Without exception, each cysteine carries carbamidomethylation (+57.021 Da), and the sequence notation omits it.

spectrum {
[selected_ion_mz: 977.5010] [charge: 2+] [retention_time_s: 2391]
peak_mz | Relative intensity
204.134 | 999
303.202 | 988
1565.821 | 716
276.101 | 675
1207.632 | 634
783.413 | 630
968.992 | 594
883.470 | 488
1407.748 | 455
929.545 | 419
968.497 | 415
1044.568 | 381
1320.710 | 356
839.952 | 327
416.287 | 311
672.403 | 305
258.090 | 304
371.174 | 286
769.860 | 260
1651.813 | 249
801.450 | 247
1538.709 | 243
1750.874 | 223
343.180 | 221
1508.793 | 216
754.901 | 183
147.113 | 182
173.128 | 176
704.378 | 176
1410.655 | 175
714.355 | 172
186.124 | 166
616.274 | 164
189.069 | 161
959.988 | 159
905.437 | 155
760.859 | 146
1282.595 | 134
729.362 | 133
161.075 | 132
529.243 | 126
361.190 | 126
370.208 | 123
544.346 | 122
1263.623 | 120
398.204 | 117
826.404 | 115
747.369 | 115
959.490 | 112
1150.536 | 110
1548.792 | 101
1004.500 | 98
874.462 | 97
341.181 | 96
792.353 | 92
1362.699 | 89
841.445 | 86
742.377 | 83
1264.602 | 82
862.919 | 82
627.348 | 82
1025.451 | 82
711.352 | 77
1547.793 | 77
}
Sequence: GMSIGTSLYDKEGAQIVGK
How sure: 99%
Modified residues: none
Chemical formula: C84H140N22O29S
Calculated mass: 1952.9877 Da
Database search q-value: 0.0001
From protein: Phosphoglycerate kinase (PSYICH_LOCUS11783, A0A9P0D9P9)
Protein positions: 277-295
Species: Psylliodes chrysocephalus
Peaks accounted for: 147.113: y1 +K, 204.134: y2 +G, 303.202: y3 +V, 416.287: y4 +I, 544.346: y5 +Q, 672.403: y7 +GA, 801.450: y8 +E, 929.545: y9 +K, 1044.568: y10 +D, 1207.632: y11 +Y, 1320.710: y12 +L, 1407.748: y13 +S, 704.378: y13^2+, 1508.793: y14 +T, 754.901: y14^2+, 1565.821: y15 +G, 783.413: y15^2+, 839.952: y16^2+ +I, 883.470: y17^2+ +S, 189.069: b2 +GM, 276.101: b3 +S, 747.369: b8, 1282.595: b12, 1410.655: b14 +GA, 1538.709: b15 +Q, 769.860: b15^2+, 1651.813: b16 +I, 826.404: b16^2+, 1750.874: b17 +V, 186.124: y2-18, 1547.793: y15-18, 1548.792: y15-17, 874.462: y17-18^2+, 258.090: b3-18, 371.174: b4-18, 529.243: b6-18, 616.274: b7-18, 729.362: b8-18, 760.859: b15-18^2+, 161.075: a2, 968.497: parent-18^2+, 968.992: parent-17^2+, 370.208: GAQI internal

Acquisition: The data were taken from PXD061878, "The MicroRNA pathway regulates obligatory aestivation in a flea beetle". Sample: Psylliodes chrysocephalus. Sample conditions: material: whole body, adult females (pool of 4). Proteins were cut into peptides with trypsin. Recorded with HCD fragmentation (instrument: Q Exactive).